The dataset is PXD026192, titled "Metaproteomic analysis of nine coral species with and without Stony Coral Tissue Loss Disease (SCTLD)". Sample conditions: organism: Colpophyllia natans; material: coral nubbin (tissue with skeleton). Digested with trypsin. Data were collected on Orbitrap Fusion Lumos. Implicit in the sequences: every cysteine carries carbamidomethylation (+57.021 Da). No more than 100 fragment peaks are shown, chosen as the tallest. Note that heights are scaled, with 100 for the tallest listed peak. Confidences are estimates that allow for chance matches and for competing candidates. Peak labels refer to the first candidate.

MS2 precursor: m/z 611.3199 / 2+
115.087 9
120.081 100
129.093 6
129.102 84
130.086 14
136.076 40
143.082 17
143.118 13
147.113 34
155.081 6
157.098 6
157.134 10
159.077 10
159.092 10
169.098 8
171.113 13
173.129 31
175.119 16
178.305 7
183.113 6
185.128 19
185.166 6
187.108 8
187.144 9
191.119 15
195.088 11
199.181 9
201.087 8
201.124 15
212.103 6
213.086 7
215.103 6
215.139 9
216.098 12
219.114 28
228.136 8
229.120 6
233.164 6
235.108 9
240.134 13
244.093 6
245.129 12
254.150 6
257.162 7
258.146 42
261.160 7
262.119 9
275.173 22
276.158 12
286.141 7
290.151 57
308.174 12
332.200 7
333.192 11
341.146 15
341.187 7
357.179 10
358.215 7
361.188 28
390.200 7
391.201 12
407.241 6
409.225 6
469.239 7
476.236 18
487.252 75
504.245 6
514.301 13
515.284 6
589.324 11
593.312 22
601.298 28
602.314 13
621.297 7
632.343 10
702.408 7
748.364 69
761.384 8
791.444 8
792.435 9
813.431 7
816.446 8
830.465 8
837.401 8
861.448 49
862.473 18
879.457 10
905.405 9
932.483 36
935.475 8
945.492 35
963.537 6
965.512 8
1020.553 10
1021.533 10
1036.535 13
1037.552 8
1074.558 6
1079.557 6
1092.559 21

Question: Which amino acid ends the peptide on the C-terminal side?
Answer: Residue: lysine (K).

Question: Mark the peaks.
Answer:
ion	m/z
y1	147.113
y2	275.173
y3	390.200
y4	487.252
y5	601.298
y6	748.364
y7	861.448
y8	932.483
y9	1079.557
b2	143.082
b3	290.151
b4	361.188
y1-18	129.102
y1-17	130.086
y2-18	257.162
y2-17	258.146
y4-18	469.239
a2	115.087
a4	333.192
prec-18^2+	602.314
internal FAI	332.200
internal PDQ	341.146
imm. F	120.081

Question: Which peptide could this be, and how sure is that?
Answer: AAFAIFNPDQK [0.99]

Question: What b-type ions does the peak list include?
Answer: b2, b3 and b4.

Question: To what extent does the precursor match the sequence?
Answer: Expected m/z 611.3168; deviation +5.1 ppm.